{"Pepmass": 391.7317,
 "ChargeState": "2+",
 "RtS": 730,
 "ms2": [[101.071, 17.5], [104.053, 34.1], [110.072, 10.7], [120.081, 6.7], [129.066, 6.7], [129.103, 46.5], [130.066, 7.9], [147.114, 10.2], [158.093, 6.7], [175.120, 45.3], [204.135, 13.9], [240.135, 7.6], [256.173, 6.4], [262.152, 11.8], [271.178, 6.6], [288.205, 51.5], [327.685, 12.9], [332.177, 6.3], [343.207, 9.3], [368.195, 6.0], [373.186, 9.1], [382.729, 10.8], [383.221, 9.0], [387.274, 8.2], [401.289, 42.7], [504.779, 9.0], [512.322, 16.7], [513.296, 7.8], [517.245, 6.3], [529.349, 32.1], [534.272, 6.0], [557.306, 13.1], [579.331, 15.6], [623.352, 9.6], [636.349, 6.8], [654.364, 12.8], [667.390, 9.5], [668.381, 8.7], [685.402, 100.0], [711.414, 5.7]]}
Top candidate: PPRVEGK
Conf.: 75%
Precursor neutral mass: 781.449 Da
What each peak is:
y1	147.11
y2	204.14
y6	685.40
y6²⁺	343.21
b5	579.33
b6	636.35
y1-H2O	129.10
y6-H2O	667.39
y6-NH3	668.38
precursor-H2O²⁺	382.73
precursor-NH3²⁺	383.22

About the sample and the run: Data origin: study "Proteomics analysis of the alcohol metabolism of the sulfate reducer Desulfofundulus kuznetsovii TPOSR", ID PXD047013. Species: Desulfofundulus sp. TPOSR. Conditions of this sample: strain: TPOSR (DSM 110707); genome: GCF_011393055.1; material: cells; treatment: methanol (20 mM) as electron donor; time: mid-exponential phase. For digestion, trypsin was used. Measured on Orbitrap Exploris 480 (HCD).